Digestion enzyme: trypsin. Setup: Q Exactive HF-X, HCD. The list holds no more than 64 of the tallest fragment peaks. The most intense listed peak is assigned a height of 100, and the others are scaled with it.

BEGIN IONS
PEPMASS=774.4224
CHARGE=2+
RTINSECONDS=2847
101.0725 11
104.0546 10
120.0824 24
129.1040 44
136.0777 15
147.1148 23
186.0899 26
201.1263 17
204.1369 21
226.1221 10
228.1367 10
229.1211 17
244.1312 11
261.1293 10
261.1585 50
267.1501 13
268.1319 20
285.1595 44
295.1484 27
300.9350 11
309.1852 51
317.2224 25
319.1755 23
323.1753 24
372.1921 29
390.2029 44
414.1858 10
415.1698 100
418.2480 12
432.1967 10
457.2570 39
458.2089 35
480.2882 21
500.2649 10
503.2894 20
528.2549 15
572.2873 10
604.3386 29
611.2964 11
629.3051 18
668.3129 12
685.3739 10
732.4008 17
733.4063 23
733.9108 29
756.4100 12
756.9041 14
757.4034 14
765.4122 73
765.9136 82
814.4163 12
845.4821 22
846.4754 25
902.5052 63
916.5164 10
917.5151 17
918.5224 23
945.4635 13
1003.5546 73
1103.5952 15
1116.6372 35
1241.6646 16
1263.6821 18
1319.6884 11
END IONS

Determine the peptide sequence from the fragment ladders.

Charge 2+ and m/z 774.4224 put the neutral mass of the precursor at 1546.830 Da.

Reading the y ions from the C-terminus, with water plus a proton (19.018) as the start:
y1 147.1148: +128.0970 = K
y2 261.1585: +114.0437 = N
y3 390.2029: +129.0444 = E
y4 503.2894: +113.0865 = L/I
y5 604.3386: +101.0492 = T
y6 732.4008: +128.0622 = Q
y7 845.4821: +113.0813 = L/I
y8 902.5052: +57.0231 = G
y9 1003.5546: +101.0494 = T
y10 1116.6372: +113.0826 = L/I
y11 1263.6821: +147.0449 = M(+15.99)
MH+ exceeds the last y ion by 284.16, corresponding to a gap that fits Q + R (order open)

The b series goes from the N-terminus, and its starting value is a proton (1.007):
b2 186.0899: +185.0826 = a gap that fits A + N, or G + Q (order open)
b3 285.1595: +99.0696 = V
b4 432.1967: +147.0372 = M(+15.99)

Partial sequence: {185.0826}VM[Oxidation]LTGLQTLENK. Mass does not tell L from I, so L stands for either.

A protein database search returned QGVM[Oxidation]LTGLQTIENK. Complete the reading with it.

QG weighs 185.080, for the gap of 185.0826.
The peptide's calculated mass is 1546.802 Da.

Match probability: 99%
Peaks accounted for: 101.0725 a1; 104.0546 immonium M; 129.1040 y1-H2O; 147.1148 y1; 186.0899 b2; 244.1312 y2-NH3; 261.1293 internal-M[Oxidation]L; 261.1585 y2; 267.1501 b3-H2O; 268.1319 b3-NH3; 285.1595 b3; 372.1921 y3-H2O; 390.2029 y3; 414.1858 b4-H2O; 415.1698 b4-NH3; 432.1967 b4; 503.2894 y4; 528.2549 b5-NH3; 604.3386 y5; 629.3051 b6-NH3; 732.4008 y6; 765.4122 prec-H2O^2+; 765.9136 prec-H2O^2+ 13C; 845.4821 y7; 902.5052 y8; 1003.5546 y9; 1116.6372 y10; 1263.6821 y11
Likely co-fragmented peptide: LAMSAEMEIDPQGR (2+), giving 457.2570 y4; 572.2873 y5; 685.3739 y6; 814.4163 y7; 945.4635 y8